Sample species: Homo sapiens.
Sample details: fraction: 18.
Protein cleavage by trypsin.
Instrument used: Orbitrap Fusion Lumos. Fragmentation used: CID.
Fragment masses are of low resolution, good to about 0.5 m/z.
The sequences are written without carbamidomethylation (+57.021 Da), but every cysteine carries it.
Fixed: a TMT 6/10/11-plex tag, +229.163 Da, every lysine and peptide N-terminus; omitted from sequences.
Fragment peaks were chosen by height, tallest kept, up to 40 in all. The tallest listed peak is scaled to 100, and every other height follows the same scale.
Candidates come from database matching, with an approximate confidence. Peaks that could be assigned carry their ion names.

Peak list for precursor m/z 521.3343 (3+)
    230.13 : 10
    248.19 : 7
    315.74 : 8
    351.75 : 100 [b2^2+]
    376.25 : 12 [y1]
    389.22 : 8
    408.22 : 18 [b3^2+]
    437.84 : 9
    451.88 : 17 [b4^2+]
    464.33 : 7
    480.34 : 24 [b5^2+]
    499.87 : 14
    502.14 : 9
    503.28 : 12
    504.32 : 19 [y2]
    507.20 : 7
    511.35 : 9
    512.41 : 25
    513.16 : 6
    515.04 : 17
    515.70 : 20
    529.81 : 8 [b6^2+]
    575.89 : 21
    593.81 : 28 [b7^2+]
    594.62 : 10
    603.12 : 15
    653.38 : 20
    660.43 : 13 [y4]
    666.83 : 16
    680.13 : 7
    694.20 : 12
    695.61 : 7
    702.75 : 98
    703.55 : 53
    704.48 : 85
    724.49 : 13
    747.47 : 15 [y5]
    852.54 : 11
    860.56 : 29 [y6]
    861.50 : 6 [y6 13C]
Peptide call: KDLSGVQK [99%]
Monoisotopic mass: 1560.9808 Da
Bonds covered: 6 of 7
Taxon: Homo sapiens
Observed mass: 1560.981 Da
Order not shown by the fragments: K1-D2